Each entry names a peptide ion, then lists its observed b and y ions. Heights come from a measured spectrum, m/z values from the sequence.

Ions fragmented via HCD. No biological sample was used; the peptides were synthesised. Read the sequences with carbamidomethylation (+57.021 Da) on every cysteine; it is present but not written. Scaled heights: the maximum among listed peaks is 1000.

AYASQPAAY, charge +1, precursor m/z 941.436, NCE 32
    mz[421.2082]=1000 y_4
    mz[235.1077]=900 b_2
    mz[306.1448]=500 b_3
    mz[253.1183]=290 y_2
    mz[182.0812]=150 y_1
    mz[393.1768]=150 b_4
    mz[324.1554]=110 y_3
    mz[521.2354]=60 b_5
    mz[618.2882]=30 b_6
    mz[689.3253]=20 b_7
    mz[549.2667]=10 y_5
    mz[760.3624]=10 b_8

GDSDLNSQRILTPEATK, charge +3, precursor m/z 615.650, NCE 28
    mz[679.3754]=1000 y_12++
    mz[836.9468]=660 y_15++
    mz[735.9174]=650 y_13++
    mz[793.4308]=470 y_14++
    mz[622.3539]=400 y_11++
    mz[545.2930]=320 y_5
    mz[646.3406]=260 y_6
    mz[173.0557]=250 b_2
    mz[759.4247]=120 y_7
    mz[578.8379]=110 y_10++
    mz[319.1976]=90 y_3
    mz[375.1147]=90 b_4
    mz[514.8086]=90 y_9++
    mz[260.0877]=80 b_3
    mz[248.1605]=70 y_2
    mz[147.1128]=60 y_1
    mz[273.1501]=50 y_5++
    mz[488.1987]=50 b_5
    mz[487.2203]=30 b_9++
    mz[543.7623]=30 b_10++
    mz[872.5088]=30 y_8
    mz[973.4333]=30 b_9
    mz[448.2402]=20 y_4
    mz[1086.5175]=20 b_10
    mz[323.6740]=10 y_6++

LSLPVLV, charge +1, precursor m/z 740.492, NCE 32
    mz[427.2915]=1000 y_4
    mz[231.1703]=400 y_2
    mz[510.3286]=200 b_5
    mz[540.3755]=120 y_5
    mz[411.2602]=100 b_4
    mz[201.1234]=40 b_2
    mz[314.2074]=40 b_3
    mz[330.2387]=30 y_3
    mz[623.4127]=20 b_6

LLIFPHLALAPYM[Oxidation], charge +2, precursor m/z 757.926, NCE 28
    mz[426.1693]=1000 y_3
    mz[1089.6819]=680 b_10
    mz[166.0532]=340 y_1
    mz[1018.6448]=200 b_9
    mz[227.1754]=180 b_2
    mz[497.2065]=160 y_4
    mz[329.1166]=130 y_2
    mz[905.5607]=110 b_8
    mz[1349.7980]=100 b_12
    mz[1028.5233]=90 y_9
    mz[834.5236]=80 b_7
    mz[1175.5918]=80 y_10
    mz[340.2595]=70 b_3
    mz[1288.6759]=50 y_11
    mz[721.4396]=30 b_6
    mz[545.3446]=20 b_10++
    mz[593.8710]=20 b_11++
    mz[931.4706]=20 y_8
    mz[1186.7346]=20 b_11
    mz[453.2840]=10 b_8++
    mz[487.3279]=10 b_4
    mz[610.2905]=10 y_5
    mz[644.8416]=10 y_11++

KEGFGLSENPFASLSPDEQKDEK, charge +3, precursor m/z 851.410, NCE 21
    mz[988.4582]=1000 y_8
    mz[1075.4902]=800 y_9
    mz[1139.0371]=600 b_21++
    mz[276.1554]=400 y_2
    mz[538.2487]=400 y_9++
    mz[673.8253]=400 y_12++
    mz[782.8857]=400 b_15++
    mz[1212.5637]=400 y_22++
    mz[494.7327]=200 y_8++
    mz[639.3117]=200 b_12++
    mz[682.8277]=200 b_13++
    mz[962.4578]=200 b_9
    mz[1148.0424]=200 y_21++

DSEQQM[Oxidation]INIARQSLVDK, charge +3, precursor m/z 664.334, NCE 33
    mz[262.1397]=1000 y_2
    mz[572.3276]=940 y_10++
    mz[766.4167]=690 y_13++
    mz[702.3874]=670 y_12++
    mz[628.8697]=640 y_11++
    mz[147.1128]=550 y_1
    mz[203.0663]=490 b_2
    mz[361.2082]=370 y_3
    mz[830.4460]=340 y_14++
    mz[458.7642]=280 y_8++
    mz[515.3062]=280 y_9++
    mz[916.5211]=240 y_8
    mz[1143.6481]=230 y_10
    mz[332.1089]=170 b_3
    mz[894.9673]=140 y_15++
    mz[460.1674]=100 b_4
    mz[561.3243]=90 y_5
    mz[1029.6051]=90 y_9
    mz[1256.7321]=90 y_11
    mz[474.2922]=50 y_4
    mz[689.3828]=40 y_6
    mz[423.2456]=30 y_7++

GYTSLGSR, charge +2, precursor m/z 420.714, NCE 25
    mz[620.3362]=1000 y_6
    mz[519.2885]=610 y_5
    mz[319.1725]=470 y_3
    mz[432.2565]=350 y_4
    mz[221.0921]=310 b_2
    mz[322.1397]=120 b_3
    mz[310.6718]=100 y_6++
    mz[262.1510]=30 y_2
    mz[175.1190]=20 y_1
    mz[260.1479]=20 y_5++
    mz[216.6319]=10 y_4++

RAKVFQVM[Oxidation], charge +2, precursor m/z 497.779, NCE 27
    mz[166.0532]=1000 y_1
    mz[415.2558]=830 b_7++
    mz[265.1216]=790 y_2
    mz[730.4359]=760 b_6
    mz[829.5043]=560 b_7
    mz[455.3089]=300 b_4
    mz[602.3773]=290 b_5
    mz[365.7216]=110 b_6++
    mz[540.2487]=90 y_4
    mz[356.2405]=80 b_3
    mz[393.1802]=60 y_3
    mz[228.1455]=30 b_2
    mz[639.3171]=20 y_5
    mz[767.4120]=10 y_6
    mz[838.4492]=10 y_7

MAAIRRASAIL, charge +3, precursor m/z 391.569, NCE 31
    mz[521.3300]=1000 y_10++
    mz[485.8115]=560 y_9++
    mz[450.2929]=70 y_8++
    mz[630.3933]=60 y_6
    mz[203.0849]=40 b_2
    mz[393.7509]=20 y_7++